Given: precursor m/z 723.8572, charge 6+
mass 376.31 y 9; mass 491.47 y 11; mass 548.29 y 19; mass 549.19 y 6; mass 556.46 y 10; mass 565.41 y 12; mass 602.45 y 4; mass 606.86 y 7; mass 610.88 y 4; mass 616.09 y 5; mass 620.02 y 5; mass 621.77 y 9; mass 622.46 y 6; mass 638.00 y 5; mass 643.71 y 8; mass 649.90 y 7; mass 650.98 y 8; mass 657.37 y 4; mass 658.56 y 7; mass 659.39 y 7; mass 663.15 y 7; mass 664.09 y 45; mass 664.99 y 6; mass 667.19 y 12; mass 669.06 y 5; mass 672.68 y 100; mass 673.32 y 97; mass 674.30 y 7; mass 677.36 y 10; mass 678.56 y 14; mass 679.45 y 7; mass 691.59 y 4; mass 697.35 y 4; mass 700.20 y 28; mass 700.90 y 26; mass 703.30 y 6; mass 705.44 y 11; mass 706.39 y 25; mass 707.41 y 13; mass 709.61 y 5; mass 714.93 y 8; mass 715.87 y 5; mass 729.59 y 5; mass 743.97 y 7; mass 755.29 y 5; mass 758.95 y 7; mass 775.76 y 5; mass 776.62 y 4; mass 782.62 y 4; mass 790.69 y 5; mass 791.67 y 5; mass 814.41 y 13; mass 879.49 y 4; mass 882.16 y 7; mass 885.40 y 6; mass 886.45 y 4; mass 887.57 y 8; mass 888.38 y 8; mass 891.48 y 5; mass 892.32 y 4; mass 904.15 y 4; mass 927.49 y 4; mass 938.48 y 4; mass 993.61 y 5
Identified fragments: 376.31 -> y1 | 491.47 -> y2 | 548.29 -> y3 | 677.36 -> y4 | 891.48 -> y6 | 657.37 -> b4 | 887.57 -> b6 | 549.19 -> y3+i
Suggested sequence: (tmt)-QAIDDDC(nem)NQTGQMTAGLLDWPQGTFASQVTLEGDK(tmt) isolated at M+1
Match confidence: highly likely, 85%
Modifications: a TMT 6/10/11-plex tag on the N-terminus, N-ethylmaleimide on C7 and a TMT 6/10/11-plex tag on K35 | Chemical formula: C180[13C]8H292N46[15N]2O65S2 | Calculated mass: 4336.0670 Da | Bond coverage: 7 of 34 | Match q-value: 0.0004 | Measured neutral mass: 4337.100 Da (M+1 peak)

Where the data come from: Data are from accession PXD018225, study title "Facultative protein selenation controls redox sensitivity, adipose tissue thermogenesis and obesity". The biological material was derived from Mus musculus. Proteins were digested with trypsin. Instrument: LTQ Orbitrap Velos, CID. The fragment scans are low resolution (about ±0.5 m/z).